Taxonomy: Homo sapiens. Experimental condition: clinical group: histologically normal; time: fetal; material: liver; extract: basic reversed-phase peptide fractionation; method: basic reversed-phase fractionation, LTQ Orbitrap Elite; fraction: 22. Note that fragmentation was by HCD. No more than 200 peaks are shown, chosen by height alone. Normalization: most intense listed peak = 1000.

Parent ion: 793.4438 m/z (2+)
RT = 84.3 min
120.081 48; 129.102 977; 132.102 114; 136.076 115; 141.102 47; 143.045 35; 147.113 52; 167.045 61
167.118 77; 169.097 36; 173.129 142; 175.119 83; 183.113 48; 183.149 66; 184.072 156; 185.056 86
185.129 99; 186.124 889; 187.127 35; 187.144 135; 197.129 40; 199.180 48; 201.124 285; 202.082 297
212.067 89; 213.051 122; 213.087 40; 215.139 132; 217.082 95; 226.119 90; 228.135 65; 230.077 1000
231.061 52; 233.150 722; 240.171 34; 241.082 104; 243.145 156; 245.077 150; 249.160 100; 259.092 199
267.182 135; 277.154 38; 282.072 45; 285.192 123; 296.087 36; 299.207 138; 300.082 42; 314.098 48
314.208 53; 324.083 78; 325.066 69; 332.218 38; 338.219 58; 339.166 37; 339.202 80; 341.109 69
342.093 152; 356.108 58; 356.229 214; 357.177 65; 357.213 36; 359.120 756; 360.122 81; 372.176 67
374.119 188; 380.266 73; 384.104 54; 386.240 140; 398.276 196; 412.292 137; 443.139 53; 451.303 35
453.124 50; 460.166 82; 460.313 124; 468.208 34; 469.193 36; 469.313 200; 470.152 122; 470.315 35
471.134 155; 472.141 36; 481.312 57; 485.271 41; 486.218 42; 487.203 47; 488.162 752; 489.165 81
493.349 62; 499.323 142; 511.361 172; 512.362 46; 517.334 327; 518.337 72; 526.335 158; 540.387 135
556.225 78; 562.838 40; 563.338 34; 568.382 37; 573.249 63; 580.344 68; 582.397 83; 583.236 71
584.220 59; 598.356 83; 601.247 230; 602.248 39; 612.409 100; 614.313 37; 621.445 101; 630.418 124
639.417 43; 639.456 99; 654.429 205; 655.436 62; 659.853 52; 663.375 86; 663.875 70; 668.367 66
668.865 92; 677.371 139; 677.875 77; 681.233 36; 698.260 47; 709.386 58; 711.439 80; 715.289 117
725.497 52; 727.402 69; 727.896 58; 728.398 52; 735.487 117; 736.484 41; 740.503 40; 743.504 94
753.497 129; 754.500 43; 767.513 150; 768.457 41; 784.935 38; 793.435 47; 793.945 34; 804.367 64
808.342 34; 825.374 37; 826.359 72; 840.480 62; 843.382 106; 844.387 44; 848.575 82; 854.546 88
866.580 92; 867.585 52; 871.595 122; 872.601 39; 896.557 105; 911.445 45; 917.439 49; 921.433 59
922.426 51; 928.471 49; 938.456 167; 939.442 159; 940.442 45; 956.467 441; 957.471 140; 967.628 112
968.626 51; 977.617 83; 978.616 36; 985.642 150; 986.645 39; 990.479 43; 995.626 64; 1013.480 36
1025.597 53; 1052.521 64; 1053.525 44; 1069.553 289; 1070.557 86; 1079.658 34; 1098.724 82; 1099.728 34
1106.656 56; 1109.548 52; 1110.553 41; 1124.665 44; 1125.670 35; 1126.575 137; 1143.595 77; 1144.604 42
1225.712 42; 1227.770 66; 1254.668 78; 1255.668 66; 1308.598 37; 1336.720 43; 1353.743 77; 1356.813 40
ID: NDEELNKLLGKVTI
Chance of being right: 99%
Mods: none
Precursor mass error: +0.5 ppm
Explained intensity: 64%
Ions assigned:
b2 230.08
int(GK) 186.12
b3 359.12
b4 488.16
y2 233.15
b8 956.47
y5 517.33
a2 202.08
b9 1069.55
int(VT) 201.12
b5 601.25
int(LNK) 356.23
int(LNKL) 469.31
int(EE) 259.09
int(LGKV) 398.28
int(DEE) 374.12
b8-H2O 938.46
b8-NH3 939.44
int(NK) 243.15
b4-NH3 471.13
b3-NH3 342.09
int(DE) 245.08
y9 985.64
int(VT-CO) 173.13
y5-H2O 499.32
int(GKVT) 386.24
b8 13C 957.47
b12++ 677.37
int(LGK) 299.21
b10 1126.58
int(KLLG) 412.29
y2-H2O 215.14
y4 460.31
y6 630.42
int(GKV) 285.19
b4-H2O 470.15
b2-NH3 213.05
y8 871.60
b6 715.29
y1 132.10
y9-H2O 967.63
b7 843.38
int(EE-H2O) 241.08
y6-H2O 612.41
int(DE-CO) 217.08
y7 743.50
b12-NH3++ 668.87
b2-H2O 212.07
b9 13C 1070.56
y10 1098.72
a4 460.17
b3 13C 360.12
b4 13C 489.17
b11 1254.67
b12 1353.74
b12++ 13C 677.88
y5 13C 518.34
b7-NH3 826.36
b5-H2O 583.24
b3-H2O 341.11
int(EEL) 372.18
y11 1227.77
b11 13C 1255.67
b12-H2O++ 668.37
int(LN) 228.14
int(ELN) 357.18
b9-NH3 1052.52
a5 573.25
b5-NH3 584.22
int(DEE-H2O) 356.11
y3-H2O 314.21
b10-NH3 1109.55
y7-H2O 725.50
y9-H2O 13C 968.63
a8 928.47
int(VT-H2O) 183.11
int(DEEL) 487.20
b6-NH3 698.26
b8-NH3 13C 940.44
b7 13C 844.39
b9-NH3 13C 1053.53
b12-NH3 1336.72
int(EELN) 486.22
b10-NH3 13C 1110.55
int(ELNK) 485.27
y12 1356.81
y9 13C 986.65
b5 13C 602.25
y8 13C 872.60
p-NH3++ 784.94
y3 332.22
int(ELN-H2O) 339.17
b7-H2O 825.37
b4-NH3 13C 472.14
int(LNKL) 13C 470.32
int(GK) 13C 187.13
y10 13C 1099.73